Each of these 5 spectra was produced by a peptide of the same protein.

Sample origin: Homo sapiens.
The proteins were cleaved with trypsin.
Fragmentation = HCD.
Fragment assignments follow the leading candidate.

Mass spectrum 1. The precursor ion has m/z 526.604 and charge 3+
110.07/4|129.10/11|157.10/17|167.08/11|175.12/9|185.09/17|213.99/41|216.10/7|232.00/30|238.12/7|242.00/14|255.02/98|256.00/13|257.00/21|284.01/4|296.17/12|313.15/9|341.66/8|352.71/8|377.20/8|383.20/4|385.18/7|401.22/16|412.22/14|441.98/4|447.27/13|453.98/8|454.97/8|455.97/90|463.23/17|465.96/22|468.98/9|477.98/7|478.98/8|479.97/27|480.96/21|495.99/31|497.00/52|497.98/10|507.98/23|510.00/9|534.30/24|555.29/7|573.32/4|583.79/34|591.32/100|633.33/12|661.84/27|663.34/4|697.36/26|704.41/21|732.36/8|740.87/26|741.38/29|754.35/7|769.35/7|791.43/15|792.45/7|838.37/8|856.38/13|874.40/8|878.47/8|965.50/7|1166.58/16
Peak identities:
* 447.27 = y4
* 534.30 = y5
* 591.32 = y6
* 296.17 = y6^2
* 704.41 = y7
* 352.71 = y7^2
* 791.43 = y8
* 878.47 = y9
* 965.50 = y10
* 555.29 = y12^2
* 1166.58 = y13
* 583.79 = y13^2
* 633.33 = y14^2
* 661.84 = y15^2
* 697.36 = y16^2
* 740.87 = y17^2
* 185.09 = b2
* 313.15 = b4
* 412.22 = b5
* 874.40 = b11
* 129.10 = y1-H2O
* 573.32 = y6-H2O
* 732.36 = y17-NH3^2
* 167.08 = b2-H2O
* 238.12 = b3-H2O
* 769.35 = b10-H2O
* 856.38 = b11-H2O
* 157.10 = a2
* 216.10 = SAG internal
* 741.38 = y17^2 M+1
Best candidate: PSAGVGGSSSSLGSGSRK
Conf.: 99%

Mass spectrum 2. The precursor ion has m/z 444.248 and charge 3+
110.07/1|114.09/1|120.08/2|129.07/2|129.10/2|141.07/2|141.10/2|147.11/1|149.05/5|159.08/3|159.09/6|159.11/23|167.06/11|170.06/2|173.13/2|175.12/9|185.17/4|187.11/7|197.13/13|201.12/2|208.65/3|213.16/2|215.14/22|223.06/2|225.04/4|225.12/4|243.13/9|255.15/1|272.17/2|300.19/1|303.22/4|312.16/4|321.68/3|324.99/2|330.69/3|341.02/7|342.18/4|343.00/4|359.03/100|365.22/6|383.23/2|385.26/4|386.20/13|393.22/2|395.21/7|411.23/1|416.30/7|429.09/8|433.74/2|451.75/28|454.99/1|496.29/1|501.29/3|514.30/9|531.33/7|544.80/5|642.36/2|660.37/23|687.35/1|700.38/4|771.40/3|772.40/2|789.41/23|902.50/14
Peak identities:
* 175.12 = y1
* 303.22 = y2
* 416.30 = y3
* 208.65 = y3^2
* 531.33 = y4
* 660.37 = y5
* 330.69 = y5^2
* 789.41 = y6
* 395.21 = y6^2
* 902.50 = y7
* 451.75 = y7^2
* 501.29 = y8^2
* 544.80 = y9^2
* 243.13 = b2
* 514.30 = y4-NH3
* 642.36 = y5-H2O
* 321.68 = y5-H2O^2
* 771.40 = y6-H2O
* 386.20 = y6-H2O^2
* 225.12 = b2-H2O
* 312.16 = b3-H2O
* 411.23 = b4-H2O
* 215.14 = a2
* 159.11 = SV-CO internal
* 173.13 = LS-CO internal
* 185.17 = VL-CO internal
* 187.11 = SV internal
* 201.12 = LS internal
* 213.16 = VL internal
* 300.19 = LSV internal
Best candidate: ELSVLEEDIKR
Conf.: 99%

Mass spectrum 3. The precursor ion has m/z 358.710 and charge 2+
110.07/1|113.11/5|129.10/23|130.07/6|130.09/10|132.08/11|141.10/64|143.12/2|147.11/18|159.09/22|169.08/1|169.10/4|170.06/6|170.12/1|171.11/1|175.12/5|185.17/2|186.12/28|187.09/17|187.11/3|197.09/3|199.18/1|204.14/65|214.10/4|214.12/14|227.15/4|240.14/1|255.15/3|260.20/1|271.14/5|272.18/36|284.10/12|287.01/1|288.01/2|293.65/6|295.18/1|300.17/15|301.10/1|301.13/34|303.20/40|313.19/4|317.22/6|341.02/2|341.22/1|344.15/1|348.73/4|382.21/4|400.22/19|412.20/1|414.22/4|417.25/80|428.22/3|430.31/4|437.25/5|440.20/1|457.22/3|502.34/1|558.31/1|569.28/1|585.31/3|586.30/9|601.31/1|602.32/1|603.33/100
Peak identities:
* 147.11 = y1
* 204.14 = y2
* 303.20 = y3
* 417.25 = y4
* 603.33 = y5
* 300.17 = b2
* 414.22 = b3
* 129.10 = y1-H2O
* 130.09 = y1-NH3
* 186.12 = y2-H2O
* 187.11 = y2-NH3
* 400.22 = y4-NH3
* 586.30 = y5-NH3
* 293.65 = y5-NH3^2
* 272.18 = a2
* 214.12 = NV internal
* 271.14 = NVG internal
* 301.13 = WN internal
* 457.22 = WNVG internal
* 159.09 = immonium W
Best candidate: LWNVGK
Conf.: 99%

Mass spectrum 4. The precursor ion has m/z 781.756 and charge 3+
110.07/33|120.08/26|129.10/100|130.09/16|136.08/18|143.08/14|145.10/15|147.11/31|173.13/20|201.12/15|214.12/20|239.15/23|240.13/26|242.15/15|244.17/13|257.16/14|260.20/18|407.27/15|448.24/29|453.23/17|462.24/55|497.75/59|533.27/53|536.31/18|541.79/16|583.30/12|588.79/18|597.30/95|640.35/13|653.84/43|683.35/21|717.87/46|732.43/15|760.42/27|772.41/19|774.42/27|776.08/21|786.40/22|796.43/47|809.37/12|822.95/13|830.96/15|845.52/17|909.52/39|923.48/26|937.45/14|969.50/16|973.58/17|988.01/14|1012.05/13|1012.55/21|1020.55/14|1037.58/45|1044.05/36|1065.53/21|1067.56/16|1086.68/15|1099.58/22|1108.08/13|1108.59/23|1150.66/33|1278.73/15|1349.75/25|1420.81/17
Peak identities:
* 147.11 = y1
* 260.20 = y2
* 407.27 = y3
* 536.31 = y4
* 683.35 = y5
* 796.43 = y6
* 909.52 = y7
* 1037.58 = y8
* 1150.66 = y9
* 1278.73 = y10
* 1349.75 = y11
* 822.95 = y14^2
* 1044.05 = y18^2
* 1108.08 = y19^2
* 257.16 = b2
* 786.40 = b7
* 462.24 = b8^2
* 497.75 = b9^2
* 1065.53 = b10
* 533.27 = b10^2
* 597.30 = b11^2
* 653.84 = b12^2
* 717.87 = b13^2
* 774.42 = b14^2
* 830.96 = b15^2
* 129.10 = y1-H2O
* 130.09 = y1-NH3
* 732.43 = y6-CH4SO
* 845.52 = y7-CH4SO
* 973.58 = y8-CH4SO
* 1020.55 = y8-NH3
* 1012.05 = y18-CH4SO^2
* 1099.58 = y19-NH3^2
* 239.15 = b2-H2O
* 240.13 = b2-NH3
* 453.23 = b8-H2O^2
* 588.79 = b11-NH3^2
* 760.42 = precursor-CH4SO^3
* 776.08 = precursor-NH3^3
* 143.08 = AA internal
* 242.15 = QL internal
* 110.07 = immonium H
* 120.08 = immonium F
* 1012.55 = y18-CH4SO^2 M+1
* 1108.59 = y19^2 M+1
Best candidate: KQLEAESHAAQLQILM(ox)EFLK
Conf.: 99%

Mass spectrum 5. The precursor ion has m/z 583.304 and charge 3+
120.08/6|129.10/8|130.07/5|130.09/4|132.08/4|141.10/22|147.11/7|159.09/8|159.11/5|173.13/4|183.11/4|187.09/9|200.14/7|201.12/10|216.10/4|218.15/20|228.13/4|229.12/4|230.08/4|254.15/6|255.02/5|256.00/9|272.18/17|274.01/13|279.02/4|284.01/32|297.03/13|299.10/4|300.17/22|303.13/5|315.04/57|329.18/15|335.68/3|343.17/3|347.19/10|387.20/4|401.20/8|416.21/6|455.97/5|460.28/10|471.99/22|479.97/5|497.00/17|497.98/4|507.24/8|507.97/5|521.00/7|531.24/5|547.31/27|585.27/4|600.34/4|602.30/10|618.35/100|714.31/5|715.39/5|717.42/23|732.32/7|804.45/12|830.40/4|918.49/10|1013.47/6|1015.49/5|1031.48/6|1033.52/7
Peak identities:
* 147.11 = y1
* 218.15 = y2
* 347.19 = y3
* 460.28 = y4
* 547.31 = y5
* 618.35 = y6
* 717.42 = y7
* 804.45 = y8
* 918.49 = y9
* 1033.52 = y10
* 300.17 = b2
* 387.20 = b3
* 602.30 = b5
* 1031.48 = b9
* 129.10 = y1-H2O
* 130.09 = y1-NH3
* 200.14 = y2-H2O
* 201.12 = y2-NH3
* 329.18 = y3-H2O
* 600.34 = y6-H2O
* 585.27 = b5-NH3
* 1013.47 = b9-H2O
* 272.18 = a2
* 216.10 = TN internal
* 228.13 = NL internal
* 229.12 = LD internal
* 230.08 = DN internal
* 303.13 = STN internal
* 343.17 = NLD internal
* 401.20 = ASIE internal
* 416.21 = STNL internal
* 159.09 = immonium W
Best candidate: LWSTNLDNSVASIEAK
Conf.: 99%

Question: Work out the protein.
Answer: E3 ubiquitin-protein ligase COP1 (COP1, Q8NHY2).

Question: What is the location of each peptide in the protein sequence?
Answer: PSAGVGGSSSSLGSGSRK (95-112), KQLEAESHAAQLQILMEFLK (250-269), ELSVLEEDIKR (285-295), LWSTNLDNSVASIEAK (540-555), LWNVGK (624-629).

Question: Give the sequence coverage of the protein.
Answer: 10% of the sequence (71 out of 731 residues).